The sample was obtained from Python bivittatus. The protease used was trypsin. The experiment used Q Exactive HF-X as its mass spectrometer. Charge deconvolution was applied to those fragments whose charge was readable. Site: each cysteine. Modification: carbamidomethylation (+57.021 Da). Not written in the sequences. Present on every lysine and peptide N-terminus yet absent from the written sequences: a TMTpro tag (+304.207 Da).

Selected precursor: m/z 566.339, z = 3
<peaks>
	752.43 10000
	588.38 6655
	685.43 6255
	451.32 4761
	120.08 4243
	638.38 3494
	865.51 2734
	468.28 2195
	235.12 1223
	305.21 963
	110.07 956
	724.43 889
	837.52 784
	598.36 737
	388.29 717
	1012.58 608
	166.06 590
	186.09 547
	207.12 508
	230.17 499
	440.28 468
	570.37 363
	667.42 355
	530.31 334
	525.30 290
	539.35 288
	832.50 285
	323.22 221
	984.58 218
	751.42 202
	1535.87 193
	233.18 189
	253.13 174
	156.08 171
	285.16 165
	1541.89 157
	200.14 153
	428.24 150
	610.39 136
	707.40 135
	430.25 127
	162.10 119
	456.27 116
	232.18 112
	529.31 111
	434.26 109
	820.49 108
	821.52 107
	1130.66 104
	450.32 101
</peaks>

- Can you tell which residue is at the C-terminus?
  Lysine (K)

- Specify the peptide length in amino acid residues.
  9 residues in total.

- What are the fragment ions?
  451.32 y1 +K, 588.38 y2 +H, 685.43 y3 +P, 832.50 y4 +F, 530.31 y6²⁺ +NI, 1130.66 y7 +A, 468.28 b1 +Y, 638.38 b3 +VA, 752.43 b4 +N, 865.51 b5 +I, 1012.58 b6 +F, 570.37 y2-H2O, 667.42 y3-H2O, 440.28 a1, 539.35 a2, 610.39 a3, 724.43 a4, 837.52 a5, 984.58 a6, 186.09 int. AN, 207.12 int. PH-CO, 235.12 int. PH, 285.16 int. VAN, 110.07 H immonium, 120.08 F immonium, 305.21 cleaved tag

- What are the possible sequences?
  YVANIFPHK
Match confidence: 99%
Not ruled out: none

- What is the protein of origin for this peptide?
  inorganic diphosphatase (LOC103063228, A0A9F5N745), residues 83 to 91.

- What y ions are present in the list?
  y1, y2, y3, y4, y6 and y7.

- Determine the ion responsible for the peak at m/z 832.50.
  The peak at m/z 832.50 is assigned to y4, which represents the last 4 residues (FPHK), charge 1+.

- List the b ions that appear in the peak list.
  b1, b3, b4, b5 and b6.